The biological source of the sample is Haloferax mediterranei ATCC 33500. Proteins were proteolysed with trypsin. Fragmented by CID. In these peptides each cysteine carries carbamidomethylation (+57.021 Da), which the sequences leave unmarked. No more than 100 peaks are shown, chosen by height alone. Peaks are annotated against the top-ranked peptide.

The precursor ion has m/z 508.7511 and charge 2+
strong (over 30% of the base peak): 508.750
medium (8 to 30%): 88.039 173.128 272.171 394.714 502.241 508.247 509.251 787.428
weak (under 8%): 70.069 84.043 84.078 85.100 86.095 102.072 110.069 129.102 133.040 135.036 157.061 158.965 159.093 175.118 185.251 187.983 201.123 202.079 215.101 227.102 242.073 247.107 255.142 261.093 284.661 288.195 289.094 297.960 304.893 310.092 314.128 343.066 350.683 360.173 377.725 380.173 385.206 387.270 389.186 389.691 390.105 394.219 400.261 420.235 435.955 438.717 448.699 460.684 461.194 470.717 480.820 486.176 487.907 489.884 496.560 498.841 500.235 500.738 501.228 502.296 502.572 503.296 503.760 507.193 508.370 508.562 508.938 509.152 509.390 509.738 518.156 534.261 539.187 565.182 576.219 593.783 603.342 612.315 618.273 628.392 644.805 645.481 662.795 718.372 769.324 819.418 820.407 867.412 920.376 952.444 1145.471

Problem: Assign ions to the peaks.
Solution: 175.118 -> y1 +R; 272.171 -> y2 +P; 400.261 -> y3 +K; 787.428 -> y7; 394.219 -> y7^2; 390.105 -> b3 +NDC; 518.156 -> b5 +GA; 255.142 -> y2-NH3; 202.079 -> a2; 500.235 -> parent-NH3^2; 508.750 -> parent^2; 88.039 -> immonium D; 509.251 -> parent^2 iso1

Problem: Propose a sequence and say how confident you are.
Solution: NDCGAVKPR
ID confidence: confident, 98%

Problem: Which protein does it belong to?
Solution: Small ribosomal subunit protein uS8 (rps8P, I3R7P4), residues 70 to 78.